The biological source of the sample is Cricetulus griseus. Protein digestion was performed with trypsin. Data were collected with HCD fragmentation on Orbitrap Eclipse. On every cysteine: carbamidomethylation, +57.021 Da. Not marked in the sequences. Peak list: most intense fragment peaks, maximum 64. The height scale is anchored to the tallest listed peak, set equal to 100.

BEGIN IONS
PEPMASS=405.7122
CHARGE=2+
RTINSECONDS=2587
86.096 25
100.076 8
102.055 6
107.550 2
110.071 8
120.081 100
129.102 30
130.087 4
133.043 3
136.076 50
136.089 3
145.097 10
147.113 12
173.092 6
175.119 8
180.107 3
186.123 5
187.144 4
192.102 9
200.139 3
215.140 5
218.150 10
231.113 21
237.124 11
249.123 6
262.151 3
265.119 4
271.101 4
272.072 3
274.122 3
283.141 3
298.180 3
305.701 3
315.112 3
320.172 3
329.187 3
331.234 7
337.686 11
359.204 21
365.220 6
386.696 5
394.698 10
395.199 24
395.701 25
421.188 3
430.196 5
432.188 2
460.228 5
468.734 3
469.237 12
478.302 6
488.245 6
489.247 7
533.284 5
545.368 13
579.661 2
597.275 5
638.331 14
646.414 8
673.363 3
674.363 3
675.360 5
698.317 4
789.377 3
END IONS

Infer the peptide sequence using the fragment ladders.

For precursor m/z 405.7122 and charge 2+: neutral mass 809.410 Da.

y series, C-terminal end first, starting from the mass of water plus a proton (19.018):
y1 147.113: +128.095 = K
y2 218.150: +71.037 = A
y3 365.220: +147.070 = F
y4 478.302: +113.082 = L/I
y5 638.331: +160.029 = C(+57.02)
Delta mass, final y ion to intact peptide (MH+): 172.09 = a gap (could be A + T, in either order)

What the steps support is [gap 172.09]CLFAK; they leave the rest open. L is written for L/I.

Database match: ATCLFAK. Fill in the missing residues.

Gap 172.09 -> AT (172.085)
The peptide's calculated mass is 809.411 Da.

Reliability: 99%
Ion assignments:
* 86.096 = imm L/I
* 120.081 = imm F
* 129.102 = y1-H2O
* 130.087 = y1-NH3
* 133.043 = imm C(cam)
* 145.097 = a2
* 147.113 = y1
* 173.092 = b2
* 200.139 = y2-H2O
* 218.150 = y2
* 315.112 = b3-H2O
* 365.220 = y3
* 421.188 = internal CLF
* 478.302 = y4
* 638.331 = y5